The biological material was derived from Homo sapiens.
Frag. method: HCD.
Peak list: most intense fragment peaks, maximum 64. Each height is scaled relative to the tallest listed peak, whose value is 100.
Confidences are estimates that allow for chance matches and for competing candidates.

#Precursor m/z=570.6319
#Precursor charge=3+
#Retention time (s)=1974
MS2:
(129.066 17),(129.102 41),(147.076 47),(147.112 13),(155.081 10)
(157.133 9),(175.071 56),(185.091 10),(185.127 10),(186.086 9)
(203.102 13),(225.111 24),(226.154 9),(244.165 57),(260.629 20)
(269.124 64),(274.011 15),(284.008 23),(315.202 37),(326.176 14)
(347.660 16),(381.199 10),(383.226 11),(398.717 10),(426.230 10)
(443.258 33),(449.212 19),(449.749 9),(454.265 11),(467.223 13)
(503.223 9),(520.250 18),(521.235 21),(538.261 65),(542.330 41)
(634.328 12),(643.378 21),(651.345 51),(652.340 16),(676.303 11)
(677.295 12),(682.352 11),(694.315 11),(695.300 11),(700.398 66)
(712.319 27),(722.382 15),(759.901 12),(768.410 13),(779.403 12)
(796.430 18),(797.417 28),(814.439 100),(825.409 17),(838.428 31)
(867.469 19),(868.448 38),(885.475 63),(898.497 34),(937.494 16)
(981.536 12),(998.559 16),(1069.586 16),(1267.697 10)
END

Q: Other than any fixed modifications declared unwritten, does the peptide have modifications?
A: No modification to report.

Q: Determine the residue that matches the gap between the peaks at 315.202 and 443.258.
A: A residue mass of 128.059, that of glutamine (Q), matches the observed gap of 128.056.

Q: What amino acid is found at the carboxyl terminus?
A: K, that is, lysine.

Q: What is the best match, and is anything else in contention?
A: {"SSPGNPTALANGTVQAPK": "99%"}

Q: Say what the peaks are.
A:
mz,ion
147.112,y1
244.165,y2
315.202,y3
443.258,y4
542.330,y5
643.378,y6
700.398,y7
814.439,y8
885.475,y9
998.559,y10
1267.697,y13
768.410,y16 2+
175.071,b2
712.319,b8
825.409,b9
129.102,y1-H2O
226.154,y2-H2O
426.230,y4-NH3
796.430,y8-H2O
797.417,y8-NH3
398.717,y8-H2O 2+
867.469,y9-H2O
868.448,y9-NH3
981.536,y10-NH3
759.901,y16-NH3 2+
694.315,b8-H2O
695.300,b8-NH3
147.076,a2
155.081,internal PG
157.133,internal AL-CO
185.091,internal SP
185.127,internal AL
186.086,internal AN
269.124,internal PGN
383.226,internal PTAL
454.265,internal PTALA
467.223,internal PGNPT
538.261,internal PGNPTA

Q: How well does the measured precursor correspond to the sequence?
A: theoretical_mz=570.6321; error=-0.3 ppm.

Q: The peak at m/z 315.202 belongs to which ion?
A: m/z 315.202 = y3; the last 3 residues (APK), charge 1+.

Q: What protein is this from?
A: Lysophospholipid acyltransferase LPCAT4 (LPCAT4, Q643R3), residues 503 to 520.